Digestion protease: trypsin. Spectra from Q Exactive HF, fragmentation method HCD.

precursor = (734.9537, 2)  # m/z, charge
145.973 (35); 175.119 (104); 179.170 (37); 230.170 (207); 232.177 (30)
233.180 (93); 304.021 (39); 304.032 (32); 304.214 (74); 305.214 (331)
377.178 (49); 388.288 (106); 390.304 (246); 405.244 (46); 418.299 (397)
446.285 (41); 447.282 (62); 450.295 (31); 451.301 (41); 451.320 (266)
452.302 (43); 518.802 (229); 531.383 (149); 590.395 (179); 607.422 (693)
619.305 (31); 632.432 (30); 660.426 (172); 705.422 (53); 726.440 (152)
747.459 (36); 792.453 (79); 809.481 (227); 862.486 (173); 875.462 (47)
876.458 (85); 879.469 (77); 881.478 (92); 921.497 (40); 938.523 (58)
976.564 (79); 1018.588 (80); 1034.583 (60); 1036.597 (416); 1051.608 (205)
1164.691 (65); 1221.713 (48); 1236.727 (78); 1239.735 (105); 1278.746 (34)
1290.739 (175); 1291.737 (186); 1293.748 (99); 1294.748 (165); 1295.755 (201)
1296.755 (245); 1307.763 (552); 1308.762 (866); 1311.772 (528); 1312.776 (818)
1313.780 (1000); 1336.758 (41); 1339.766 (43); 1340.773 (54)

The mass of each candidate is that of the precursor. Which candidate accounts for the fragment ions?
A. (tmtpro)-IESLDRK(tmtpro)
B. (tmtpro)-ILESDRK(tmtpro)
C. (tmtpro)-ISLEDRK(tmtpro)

(tmtpro)-ILESDRK(tmtpro), option B. Matched b and y ions by option: 7 for A, 12 for B and 7 for C.

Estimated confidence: 99%
Ions assigned: 305.21 [intact tag], 390.30 [a1], 405.24 [y4^2+], 418.30 [b1], 451.32 [y1], 531.38 [b2], 590.40 [y2-NH3], 607.42 [y2], 632.43 [a3], 660.43 [b3], 705.42 [y3-NH3], 726.44 [precursor-NH3^2+], 747.46 [b4], 792.45 [y4-NH3], 809.48 [y4], 862.49 [b5], 921.50 [y5-NH3], 938.52 [y5], 1018.59 [b6], 1034.58 [y6-NH3], 1051.61 [y6]